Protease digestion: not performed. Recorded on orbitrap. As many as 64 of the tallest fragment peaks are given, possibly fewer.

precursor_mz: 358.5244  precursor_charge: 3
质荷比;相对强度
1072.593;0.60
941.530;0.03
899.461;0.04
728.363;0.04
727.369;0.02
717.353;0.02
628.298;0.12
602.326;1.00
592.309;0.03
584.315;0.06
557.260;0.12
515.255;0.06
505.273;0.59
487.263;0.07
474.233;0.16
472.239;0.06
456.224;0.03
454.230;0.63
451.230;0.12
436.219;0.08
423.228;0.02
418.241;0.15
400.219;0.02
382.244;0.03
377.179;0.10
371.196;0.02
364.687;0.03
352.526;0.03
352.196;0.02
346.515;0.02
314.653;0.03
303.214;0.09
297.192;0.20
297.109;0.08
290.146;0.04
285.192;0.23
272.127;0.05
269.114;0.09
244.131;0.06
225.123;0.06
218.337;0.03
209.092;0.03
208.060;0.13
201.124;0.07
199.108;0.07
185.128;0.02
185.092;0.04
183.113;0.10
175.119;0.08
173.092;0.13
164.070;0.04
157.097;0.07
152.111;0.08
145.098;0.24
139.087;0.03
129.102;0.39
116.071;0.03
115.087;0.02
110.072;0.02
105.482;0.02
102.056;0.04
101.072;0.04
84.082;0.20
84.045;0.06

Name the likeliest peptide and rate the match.
EVKDPSDRK 0.99

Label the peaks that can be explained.
y2 +RK 303.214 | y2^2 152.111 | y3 +D 418.241 | y4 +S 505.273 | y5 +P 602.326 | y6 +D 717.353 | y7^2 +K 423.228 | b4 472.239 | y1-H2O 129.102 | y4-H2O 487.263 | y5-H2O 584.315 | b4-H2O 454.230 | b7-H2O^2 377.179 | a1 102.056 | a2 201.124 | internal PS-CO 157.097 | internal PS 185.092 | internal KD 244.131 | imm E-H2O 84.045 | imm K-NH3 84.082